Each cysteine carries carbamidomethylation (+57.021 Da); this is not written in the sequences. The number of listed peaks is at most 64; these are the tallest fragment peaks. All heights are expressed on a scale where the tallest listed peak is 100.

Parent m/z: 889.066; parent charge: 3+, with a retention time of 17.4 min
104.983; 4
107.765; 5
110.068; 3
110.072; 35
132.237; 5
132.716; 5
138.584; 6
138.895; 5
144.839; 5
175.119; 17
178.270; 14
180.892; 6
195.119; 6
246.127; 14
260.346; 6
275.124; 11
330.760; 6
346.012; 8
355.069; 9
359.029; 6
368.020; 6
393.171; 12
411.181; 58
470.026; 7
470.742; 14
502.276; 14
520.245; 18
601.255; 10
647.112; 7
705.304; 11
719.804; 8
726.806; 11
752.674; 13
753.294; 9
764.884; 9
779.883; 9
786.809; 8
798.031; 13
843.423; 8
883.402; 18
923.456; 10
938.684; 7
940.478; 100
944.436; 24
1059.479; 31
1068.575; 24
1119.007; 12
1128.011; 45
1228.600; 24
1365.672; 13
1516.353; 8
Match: CLHHTEGPHCAHCKPGFHGQAAR
Estimated confidence: high
Modified residues: only the fixed ones
Elemental formula: C111H165N41O31S3
Backbone bonds with an ion: 11 of 22
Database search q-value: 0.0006
Protein: Laminin subunit beta-2 (LAMB2, P55268)
Location: 1010-1032
Annotated peaks:
y9: 940.48
b3: 411.18
y20++: 1128.01
imm. H: 110.07
y19++: 1059.48
y10: 1068.58
y11: 1228.60
y17++: 944.44
y1: 175.12
y9++: 470.74
a2: 246.13
y5: 502.28
y12: 1365.67
y21+++: 798.03
b3-H2O: 393.17
y20-H2O++: 1119.01
int HH: 275.12
y9-NH3: 923.46
y8: 843.42

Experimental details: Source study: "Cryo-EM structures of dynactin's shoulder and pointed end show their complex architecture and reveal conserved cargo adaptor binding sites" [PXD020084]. Sample from Homo sapiens. Experimental condition: run type: fraction series; material: purified dynactin complex from brain; treatment: BS3 crosslinking; dose: 1.5 mM BS3; time: 2 hours crosslinking at 4 °C; extract: strong cation exchange crosslink enrichment; fraction: SCX fractions 24-27. The proteins were cleaved with trypsin. The mass spectrometer was Orbitrap Fusion Lumos.